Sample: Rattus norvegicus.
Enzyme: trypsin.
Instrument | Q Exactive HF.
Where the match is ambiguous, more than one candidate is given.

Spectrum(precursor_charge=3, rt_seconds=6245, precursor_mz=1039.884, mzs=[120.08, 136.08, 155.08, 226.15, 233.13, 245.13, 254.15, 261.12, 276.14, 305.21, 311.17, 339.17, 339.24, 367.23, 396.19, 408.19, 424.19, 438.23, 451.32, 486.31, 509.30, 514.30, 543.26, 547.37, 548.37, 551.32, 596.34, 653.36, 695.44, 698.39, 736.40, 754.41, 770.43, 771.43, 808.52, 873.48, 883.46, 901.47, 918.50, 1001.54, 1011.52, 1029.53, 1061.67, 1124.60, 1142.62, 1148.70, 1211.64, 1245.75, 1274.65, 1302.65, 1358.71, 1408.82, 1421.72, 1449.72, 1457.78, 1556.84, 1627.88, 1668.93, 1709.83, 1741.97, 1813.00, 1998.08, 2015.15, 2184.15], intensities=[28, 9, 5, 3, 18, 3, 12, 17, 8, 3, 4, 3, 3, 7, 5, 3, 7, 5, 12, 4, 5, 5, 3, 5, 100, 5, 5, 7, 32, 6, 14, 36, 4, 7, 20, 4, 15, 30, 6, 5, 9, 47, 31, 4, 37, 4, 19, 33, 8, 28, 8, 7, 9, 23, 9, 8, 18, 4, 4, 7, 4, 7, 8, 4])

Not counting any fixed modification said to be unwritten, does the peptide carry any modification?
Yes, it bears a TMTpro tag on the N-terminus, carbamidomethylation on C9 and a TMTpro tag on K22.

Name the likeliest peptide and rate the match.
- (tmtpro)-GFSGTFQLC(cam)FPYYPSPGVLFPK(tmtpro) (99%)

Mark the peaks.
* 548.37 = y2
* 1029.53 = b7
* 1142.62 = b8
* 754.41 = b5
* 1245.75 = y9
* 695.44 = y3
* 1061.67 = y7
* 901.47 = b6
* 1302.65 = b9
* 120.08 = Imm-F
* 1449.72 = b10
* 808.52 = y4
* 233.13 = int PY-28
* 261.12 = int PY
* 883.46 = b6-18
* 736.40 = b5-18
* 451.32 = y1
* 254.15 = int PGV
* 1421.72 = a10
* 1011.52 = b7-18
* 136.08 = Imm-Y
* 1274.65 = a9
* 276.14 = int FQ
* 1408.82 = y10
* 367.23 = int PGVL
* 653.36 = b4
* 424.19 = int PYY
* 514.30 = int PGVLF
* 509.30 = b2
* 551.32 = int PSPGVL
* 155.08 = int PG
* 596.34 = b3
* 1001.54 = a7
* 438.23 = int PSPGV
* 1148.70 = y8
* 1668.93 = y12
* 873.48 = a6
* 1124.60 = b8-18
* 1709.83 = b12
* 245.13 = int FP
* 408.19 = int FPY
* 305.21 = tag ion
* 339.17 = int PSPG

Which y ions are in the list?
y1, y2, y3, y4, y7, y8, y9, y10 and y12.

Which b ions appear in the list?
b2, b3, b4, b5, b6, b7, b8, b9, b10 and b12.

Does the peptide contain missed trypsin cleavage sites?
No missed sites.

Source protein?
Heterochromatin protein 1-binding protein 3 (Hp1bp3, Q6P747), residues 402 to 423.